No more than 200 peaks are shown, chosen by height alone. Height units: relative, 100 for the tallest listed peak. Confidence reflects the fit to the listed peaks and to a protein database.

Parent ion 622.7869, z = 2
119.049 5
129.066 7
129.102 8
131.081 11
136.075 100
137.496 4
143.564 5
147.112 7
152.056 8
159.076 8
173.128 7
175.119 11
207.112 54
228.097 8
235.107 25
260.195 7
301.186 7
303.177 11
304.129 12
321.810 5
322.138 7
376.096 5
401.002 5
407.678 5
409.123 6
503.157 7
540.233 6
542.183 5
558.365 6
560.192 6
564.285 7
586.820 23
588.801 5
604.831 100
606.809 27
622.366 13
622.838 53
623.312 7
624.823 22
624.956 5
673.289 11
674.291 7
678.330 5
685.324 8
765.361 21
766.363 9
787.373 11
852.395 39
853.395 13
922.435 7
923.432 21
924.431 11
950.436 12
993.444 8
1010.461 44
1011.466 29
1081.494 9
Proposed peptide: YASASSNNFAGR
Certainty: very strong, 99%
PTMs: none | Molecular formula: C52H77N17O19 | Mass error: +0.9 ppm | Share of listed intensity explained: 52%
Assigned peaks: 129.07 = int AG, 131.08 = int AS-CO, 136.08 = immonium Y, 159.08 = int AS, 175.12 = y1+, 207.11 = a2+, 235.11 = b2+, 303.18 = y3+, 304.13 = b3-H2O+, 322.14 = b3+, 564.29 = y5+, 678.33 = y6+, 765.36 = y7+, 766.36 = y7+ isotope, 852.40 = y8+, 853.40 = y8+ isotope, 923.43 = y9+, 924.43 = y9+ isotope, 993.44 = y10-NH3+, 1010.46 = y10+, 1011.47 = y10+ isotope, 1081.49 = y11+

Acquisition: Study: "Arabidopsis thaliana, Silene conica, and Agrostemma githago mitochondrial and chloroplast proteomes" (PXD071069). The study asks how loss of mitochondrial tRNA and ribosomal protein genes has reshaped the mitochondrial translation machinery, by comparing proteomes of purified mitochondria, purified chloroplasts and total leaf tissue across flowering plants with different mitochondrial gene content. Two biological replicates were taken per species and sample type. This subset holds the Arabidopsis thaliana purified chloroplast replicates. Conditions of this sample: organism: Arabidopsis thaliana; strain: Col-0; material: purified chloroplasts from rosette leaves; time: about 9 weeks after sowing; medium: potting mix, short day (10 h light); extract: PreOmics iST lysis, S-trap tryptic digest. The digesting enzyme was trypsin. Peptides were fragmented with HCD and the spectra were recorded on Q Exactive HF.